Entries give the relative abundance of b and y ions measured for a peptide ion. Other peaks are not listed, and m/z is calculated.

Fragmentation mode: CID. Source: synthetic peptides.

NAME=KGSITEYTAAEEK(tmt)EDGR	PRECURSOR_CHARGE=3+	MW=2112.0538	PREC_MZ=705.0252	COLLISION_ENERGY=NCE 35
# | m/z | I(rel) | label
----- | ----- | ----- | -----
1 | 232.14 | 0.12 | y2
2 | 347.17 | 0.02 | y3
3 | 417.24 | 0.04 | y5^2+
4 | 440.72 | 0.01 | b8^2+
5 | 481.76 | 0.03 | y6^2+
6 | 487.29 | 0.03 | b5
7 | 546.28 | 0.01 | y7^2+
8 | 581.80 | 0.02 | y8^2+
9 | 616.33 | 0.08 | b6
10 | 617.32 | 0.04 | y9^2+
11 | 667.84 | 0.03 | y10^2+
12 | 749.37 | 0.06 | y11^2+
13 | 779.39 | 0.03 | b7
14 | 813.89 | 0.02 | y12^2+
15 | 819.43 | 0.04 | b13^2+
16 | 833.47 | 0.01 | y5
17 | 880.44 | 0.02 | b8
18 | 883.95 | 0.10 | b14^2+
19 | 941.47 | 1.00 | b15^2+
20 | 951.48 | 0.02 | b9
21 | 962.51 | 0.02 | y6
22 | 969.98 | 0.07 | b16^2+
23 | 1022.52 | 0.02 | b10
24 | 1151.56 | 0.02 | b11
25 | 1280.60 | 0.02 | b12
END

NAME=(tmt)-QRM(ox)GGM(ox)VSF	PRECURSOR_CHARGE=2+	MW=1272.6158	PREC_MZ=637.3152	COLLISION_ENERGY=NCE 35
# | m/z | I(rel) | label
----- | ----- | ----- | -----
1 | 461.73 | 0.25 | b6^2+
2 | 511.26 | 0.50 | b7^2+
3 | 514.33 | 0.25 | b2
4 | 554.78 | 1.00 | b8^2+
END

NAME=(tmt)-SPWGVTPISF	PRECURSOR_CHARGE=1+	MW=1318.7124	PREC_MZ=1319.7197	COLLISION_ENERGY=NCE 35
# | m/z | I(rel) | label
----- | ----- | ----- | -----
1 | 463.26 | 0.03 | y4
2 | 564.30 | 0.04 | y5
3 | 600.33 | 0.10 | b3
4 | 657.36 | 0.26 | b4
5 | 756.42 | 0.53 | b5
6 | 857.47 | 0.85 | b6
7 | 906.47 | 0.02 | y8
8 | 954.52 | 0.02 | b7
9 | 1003.52 | 0.37 | y9
10 | 1067.61 | 0.40 | b8
11 | 1154.64 | 1.00 | b9
END

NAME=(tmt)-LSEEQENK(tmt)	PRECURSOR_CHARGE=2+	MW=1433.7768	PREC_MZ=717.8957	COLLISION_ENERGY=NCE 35
# | m/z | I(rel) | label
----- | ----- | ----- | -----
1 | 343.25 | 0.37 | b1
2 | 374.21 | 0.02 | y4^2+
3 | 376.28 | 0.29 | y1
4 | 430.29 | 0.21 | b2
5 | 490.32 | 0.67 | y2
6 | 503.26 | 0.02 | y6^2+
7 | 546.77 | 0.07 | y7^2+
8 | 559.33 | 0.61 | b3
9 | 619.36 | 0.32 | y3
10 | 688.37 | 0.61 | b4
11 | 747.42 | 0.45 | y4
12 | 816.43 | 0.28 | b5
13 | 876.46 | 0.51 | y5
14 | 945.47 | 0.60 | b6
15 | 1005.51 | 0.17 | y6
16 | 1059.52 | 0.23 | b7
17 | 1092.54 | 1.00 | y7
END

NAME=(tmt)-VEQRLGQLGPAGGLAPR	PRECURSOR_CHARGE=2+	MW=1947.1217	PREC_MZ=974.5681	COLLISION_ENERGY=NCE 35
# | m/z | I(rel) | label
----- | ----- | ----- | -----
1 | 343.21 | 0.04 | y3
2 | 454.77 | 0.02 | y10^2+
3 | 458.28 | 0.11 | b2
4 | 513.31 | 0.06 | y5
5 | 570.34 | 0.06 | y6
6 | 586.34 | 0.06 | b3
7 | 603.85 | 0.04 | y13^2+
8 | 654.39 | 0.02 | b10^2+
9 | 681.90 | 0.04 | y14^2+
10 | 689.90 | 0.04 | b11^2+
11 | 718.41 | 0.06 | b12^2+
12 | 738.43 | 0.20 | y8
13 | 742.44 | 0.13 | b4
14 | 745.93 | 1.00 | y15^2+
15 | 746.93 | 0.11 | b13^2+
16 | 795.45 | 0.20 | y9
17 | 803.47 | 0.33 | b14^2+
18 | 810.45 | 0.04 | y16^2+
19 | 838.99 | 0.44 | b15^2+
20 | 855.52 | 0.09 | b5
21 | 887.51 | 0.22 | b16^2+
22 | 908.53 | 0.15 | y10
23 | 912.55 | 0.17 | b6
24 | 1036.59 | 0.06 | y11
25 | 1040.60 | 0.09 | b7
26 | 1093.61 | 0.13 | y12
27 | 1153.69 | 0.06 | b8
28 | 1206.70 | 0.19 | y13
29 | 1210.71 | 0.07 | b9
30 | 1362.80 | 0.04 | y14
31 | 1378.80 | 0.04 | b11
32 | 1435.82 | 0.06 | b12
33 | 1490.85 | 0.06 | y15
34 | 1492.84 | 0.02 | b13
35 | 1605.93 | 0.07 | b14
36 | 1619.90 | 0.04 | y16
37 | 1676.96 | 0.20 | b15
38 | 1774.02 | 0.11 | b16
END

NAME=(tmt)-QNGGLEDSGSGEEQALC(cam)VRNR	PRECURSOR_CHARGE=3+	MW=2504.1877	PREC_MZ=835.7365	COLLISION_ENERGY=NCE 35
# | m/z | I(rel) | label
----- | ----- | ----- | -----
1 | 272.67 | 0.02 | y4^2+
2 | 289.16 | 0.02 | y2
3 | 352.68 | 0.01 | y5^2+
4 | 358.23 | 0.05 | b1
5 | 409.23 | 0.01 | y6^2+
6 | 444.75 | 0.02 | y7^2+
7 | 445.26 | 0.02 | y3
8 | 472.27 | 0.06 | b2
9 | 508.77 | 0.19 | y8^2+
10 | 529.29 | 0.03 | b3
11 | 544.33 | 0.01 | y4
12 | 573.30 | 0.18 | y9^2+
13 | 586.31 | 0.08 | b4
14 | 666.33 | 0.02 | y11^2+
15 | 699.40 | 0.12 | b5
16 | 704.36 | 0.02 | y5
17 | 709.84 | 0.04 | y12^2+
18 | 738.35 | 0.05 | y13^2+
19 | 781.87 | 1.00 | y14^2+
20 | 817.45 | 0.03 | y6
21 | 828.44 | 0.09 | b6
22 | 839.38 | 0.02 | y15^2+
23 | 903.91 | 0.02 | y16^2+
24 | 943.47 | 0.65 | b7
25 | 960.45 | 0.03 | y17^2+
26 | 988.96 | 0.06 | y18^2+
27 | 1017.47 | 0.11 | y19^2+
28 | 1030.50 | 0.06 | b8
29 | 1074.49 | 0.20 | y20^2+
30 | 1087.52 | 0.05 | b9
31 | 1109.02 | 0.06 | b19^2+
32 | 1166.05 | 0.15 | b20^2+
33 | 1174.55 | 0.27 | b10
34 | 1231.58 | 0.03 | b11
35 | 1274.63 | 0.01 | y10
36 | 1331.65 | 0.01 | y11
37 | 1360.62 | 0.08 | b12
38 | 1489.66 | 0.07 | b13
39 | 1562.73 | 0.03 | y14
40 | 1617.72 | 0.01 | b14
END

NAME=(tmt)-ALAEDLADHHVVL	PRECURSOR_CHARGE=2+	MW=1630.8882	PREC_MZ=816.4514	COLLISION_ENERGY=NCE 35
# | m/z | I(rel) | label
----- | ----- | ----- | -----
1 | 301.21 | 0.04 | b1
2 | 414.29 | 0.02 | b2
3 | 467.30 | 0.02 | y4
4 | 485.33 | 0.03 | b3
5 | 574.29 | 0.01 | y10^2+
6 | 583.31 | 0.09 | b9^2+
7 | 604.36 | 0.08 | y5
8 | 609.81 | 0.01 | y11^2+
9 | 614.37 | 0.07 | b4
10 | 651.84 | 0.58 | b10^2+
11 | 666.35 | 0.02 | y12^2+
12 | 701.37 | 0.91 | b11^2+
13 | 719.38 | 0.05 | y6
14 | 729.40 | 0.13 | b5
15 | 750.90 | 1.00 | b12^2+
16 | 790.42 | 0.02 | y7
17 | 842.48 | 0.02 | b6
18 | 903.50 | 0.04 | y8
19 | 913.52 | 0.04 | b7
20 | 1018.53 | 0.01 | y9
21 | 1028.55 | 0.28 | b8
22 | 1147.57 | 0.03 | y10
23 | 1165.61 | 0.09 | b9
24 | 1401.73 | 0.02 | b11
END

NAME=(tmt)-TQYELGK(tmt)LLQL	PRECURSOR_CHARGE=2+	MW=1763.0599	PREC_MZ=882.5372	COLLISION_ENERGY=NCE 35
# | m/z | I(rel) | label
----- | ----- | ----- | -----
1 | 331.22 | 0.04 | b1
2 | 459.28 | 0.07 | b2
3 | 622.34 | 0.05 | b3
4 | 639.88 | 0.36 | b7^2+
5 | 696.42 | 0.55 | b8^2+
6 | 751.38 | 0.23 | b4
7 | 752.96 | 0.79 | b9^2+
8 | 816.99 | 1.00 | b10^2+
9 | 843.59 | 0.04 | y5
10 | 864.47 | 0.14 | b5
11 | 900.61 | 0.15 | y6
12 | 921.49 | 0.04 | b6
13 | 1013.69 | 0.16 | y7
14 | 1142.73 | 0.08 | y8
15 | 1278.75 | 0.03 | b7
16 | 1305.80 | 0.10 | y9
17 | 1391.83 | 0.02 | b8
18 | 1433.86 | 0.06 | y10
19 | 1504.91 | 0.03 | b9
END

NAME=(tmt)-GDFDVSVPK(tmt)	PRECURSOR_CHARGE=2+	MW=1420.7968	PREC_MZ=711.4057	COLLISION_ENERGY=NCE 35
# | m/z | I(rel) | label
----- | ----- | ----- | -----
1 | 287.19 | 0.02 | b1
2 | 330.22 | 0.02 | y4^2+
3 | 376.28 | 0.09 | y1
4 | 402.22 | 0.22 | b2
5 | 473.33 | 1.00 | y2
6 | 549.29 | 0.04 | b3
7 | 572.40 | 0.06 | y3
8 | 659.43 | 0.15 | y4
9 | 664.31 | 0.80 | b4
10 | 758.50 | 0.42 | y5
11 | 763.38 | 0.15 | b5
12 | 850.41 | 0.28 | b6
13 | 873.52 | 0.05 | y6
14 | 949.48 | 0.36 | b7
15 | 1020.59 | 0.13 | y7
16 | 1135.62 | 0.01 | y8
END

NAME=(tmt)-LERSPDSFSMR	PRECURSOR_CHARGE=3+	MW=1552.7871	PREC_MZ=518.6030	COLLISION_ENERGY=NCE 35
# | m/z | I(rel) | label
----- | ----- | ----- | -----
1 | 175.12 | 0.10 | y1
2 | 306.16 | 0.02 | y2
3 | 314.70 | 0.26 | b3^2+
4 | 343.25 | 0.05 | b1
5 | 358.22 | 0.11 | b4^2+
6 | 393.19 | 0.07 | y3
7 | 406.75 | 0.02 | b5^2+
8 | 420.19 | 0.12 | y7^2+
9 | 463.71 | 0.06 | y8^2+
10 | 464.26 | 1.00 | b6^2+
11 | 507.77 | 0.10 | b7^2+
12 | 540.26 | 0.07 | y4
13 | 541.76 | 0.13 | y9^2+
14 | 581.31 | 0.09 | b8^2+
15 | 606.28 | 0.04 | y10^2+
16 | 624.82 | 0.28 | b9^2+
17 | 627.29 | 0.81 | y5
18 | 628.40 | 0.27 | b3
19 | 690.34 | 0.30 | b10^2+
20 | 742.32 | 0.07 | y6
21 | 839.37 | 0.14 | y7
22 | 926.40 | 0.05 | y8
23 | 927.51 | 0.03 | b6
END

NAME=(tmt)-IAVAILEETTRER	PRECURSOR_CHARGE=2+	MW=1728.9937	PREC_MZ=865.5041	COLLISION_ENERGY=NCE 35
# | m/z | I(rel) | label
----- | ----- | ----- | -----
1 | 304.16 | 0.07 | y2
2 | 343.25 | 0.45 | b1
3 | 396.20 | 0.02 | y6^2+
4 | 414.29 | 0.52 | b2
5 | 460.26 | 0.05 | y3
6 | 460.73 | 0.03 | y7^2+
7 | 513.36 | 0.58 | b3
8 | 517.27 | 0.03 | y8^2+
9 | 561.31 | 0.05 | y4
10 | 573.81 | 0.05 | y9^2+
11 | 584.40 | 0.78 | b4
12 | 609.33 | 0.08 | y10^2+
13 | 658.86 | 0.05 | y11^2+
14 | 662.36 | 0.25 | y5
15 | 694.38 | 0.13 | y12^2+
16 | 697.48 | 0.68 | b5
17 | 713.93 | 0.40 | b11^2+
18 | 778.45 | 1.00 | b12^2+
19 | 791.40 | 0.37 | y6
20 | 810.57 | 0.47 | b6
21 | 920.44 | 0.12 | y7
22 | 939.61 | 0.70 | b7
23 | 1033.53 | 0.18 | y8
24 | 1068.65 | 0.40 | b8
25 | 1146.61 | 0.13 | y9
26 | 1169.70 | 0.07 | b9
27 | 1217.65 | 0.22 | y10
28 | 1270.75 | 0.03 | b10
29 | 1316.72 | 0.10 | y11
30 | 1387.75 | 0.17 | y12
31 | 1426.85 | 0.13 | b11
32 | 1555.89 | 0.52 | b12
END

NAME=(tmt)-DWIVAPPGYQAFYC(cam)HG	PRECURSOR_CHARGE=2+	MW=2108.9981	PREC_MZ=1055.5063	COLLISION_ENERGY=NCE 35
# | m/z | I(rel) | label
----- | ----- | ----- | -----
1 | 345.20 | 0.24 | b1
2 | 531.28 | 0.19 | b2
3 | 536.19 | 0.09 | y4
4 | 551.72 | 0.01 | y9^2+
5 | 600.25 | 0.01 | y10^2+
6 | 644.36 | 0.37 | b3
7 | 683.26 | 0.11 | y5
8 | 684.30 | 0.03 | y12^2+
9 | 733.83 | 0.01 | y13^2+
10 | 743.43 | 0.57 | b4
11 | 754.30 | 0.14 | y6
12 | 790.37 | 0.03 | y14^2+
13 | 814.47 | 1.00 | b5
14 | 882.36 | 0.06 | y7
15 | 883.41 | 0.13 | y15^2+
16 | 911.52 | 0.16 | b6
17 | 1008.57 | 0.19 | b7
18 | 1017.99 | 0.46 | b15^2+
19 | 1045.42 | 0.10 | y8
20 | 1065.59 | 0.04 | b8
21 | 1102.44 | 0.16 | y9
22 | 1199.49 | 0.11 | y10
23 | 1228.66 | 0.05 | b9
24 | 1296.55 | 1.00 | y11
25 | 1356.71 | 0.05 | b10
26 | 1367.58 | 0.27 | y12
27 | 1427.75 | 0.01 | b11
28 | 1466.65 | 0.13 | y13
29 | 1574.82 | 0.06 | b12
30 | 1579.74 | 0.08 | y14
31 | 1737.88 | 0.08 | b13
32 | 1765.82 | 0.15 | y15
33 | 1897.91 | 0.04 | b14
END

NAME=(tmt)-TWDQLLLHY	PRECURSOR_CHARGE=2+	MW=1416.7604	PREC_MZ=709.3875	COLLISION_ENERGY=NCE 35
# | m/z | I(rel) | label
----- | ----- | ----- | -----
1 | 273.16 | 0.02 | y4^2+
2 | 319.14 | 0.28 | y2
3 | 331.22 | 0.01 | b1
4 | 432.22 | 0.08 | y3
5 | 517.30 | 0.01 | b2
6 | 545.31 | 0.04 | y4
7 | 618.85 | 0.72 | b8^2+
8 | 632.32 | 0.26 | b3
9 | 658.39 | 0.01 | y5
10 | 760.38 | 0.11 | b4
11 | 786.45 | 0.08 | y6
12 | 873.47 | 0.25 | b5
13 | 986.55 | 0.51 | b6
14 | 1087.56 | 0.01 | y8
15 | 1099.63 | 1.00 | b7
END

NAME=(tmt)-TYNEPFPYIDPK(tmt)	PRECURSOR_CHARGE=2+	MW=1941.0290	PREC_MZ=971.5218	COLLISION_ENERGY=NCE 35
# | m/z | I(rel) | label
----- | ----- | ----- | -----
1 | 331.22 | 0.01 | b1
2 | 376.28 | 0.04 | y1
3 | 473.33 | 1.00 | y2
4 | 494.28 | 0.02 | b2
5 | 588.36 | 0.02 | y3
6 | 608.32 | 0.05 | b3
7 | 701.44 | 0.01 | y4
8 | 737.37 | 0.19 | b4
9 | 834.42 | 0.02 | b5
10 | 961.56 | 0.04 | y6
11 | 981.49 | 0.06 | b6
12 | 1205.68 | 0.11 | y8
13 | 1241.60 | 0.03 | b8
14 | 1354.69 | 0.06 | b9
15 | 1448.76 | 0.01 | y10
16 | 1469.71 | 1.00 | b10
17 | 1611.83 | 0.01 | y11
END